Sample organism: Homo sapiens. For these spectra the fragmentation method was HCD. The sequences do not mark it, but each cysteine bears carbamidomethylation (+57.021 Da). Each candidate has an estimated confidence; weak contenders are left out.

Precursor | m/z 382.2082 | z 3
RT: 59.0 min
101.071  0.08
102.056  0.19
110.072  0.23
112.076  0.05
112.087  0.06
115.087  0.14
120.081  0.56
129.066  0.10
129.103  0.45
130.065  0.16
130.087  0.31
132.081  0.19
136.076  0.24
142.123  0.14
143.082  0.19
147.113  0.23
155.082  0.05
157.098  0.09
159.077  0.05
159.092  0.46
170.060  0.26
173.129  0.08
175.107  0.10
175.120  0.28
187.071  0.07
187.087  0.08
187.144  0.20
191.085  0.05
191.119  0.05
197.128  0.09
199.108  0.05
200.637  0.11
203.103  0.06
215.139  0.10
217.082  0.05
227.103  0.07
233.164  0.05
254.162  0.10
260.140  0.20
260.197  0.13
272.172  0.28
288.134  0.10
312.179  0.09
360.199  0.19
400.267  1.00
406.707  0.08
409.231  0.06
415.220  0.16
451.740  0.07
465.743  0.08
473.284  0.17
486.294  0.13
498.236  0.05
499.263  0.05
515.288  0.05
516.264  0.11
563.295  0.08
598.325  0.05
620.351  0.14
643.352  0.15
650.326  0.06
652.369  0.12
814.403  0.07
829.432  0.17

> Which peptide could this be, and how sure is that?
ITTWQDPRK
Confidence: 0.99

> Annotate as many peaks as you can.
- 400.27: y3+
- 159.09: imm W
- 129.10: y1-H2O+
- 130.09: y1-NH3+
- 147.11: y1+
- 187.14: a2+
- 829.43: y6+
- 415.22: y6++
- 643.35: y5+
- 200.64: y3++
- 516.26: y8++
- 215.14: b2+
- 197.13: b2-H2O+
- 406.71: y6-NH3++
- 465.74: y7++
- 101.07: imm Q
- 112.09: imm R-NH3
- 515.29: y4+

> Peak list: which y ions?
y1, y3, y4, y5, y6, y7 and y8.

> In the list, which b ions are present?
b2.

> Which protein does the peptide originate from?
WW domain-containing transcription regulator protein 1 (WWTR1, Q9GZV5), residues 149 to 157.

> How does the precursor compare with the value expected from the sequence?
Theoretical m/z = 382.2085, thus error = -0.8 ppm.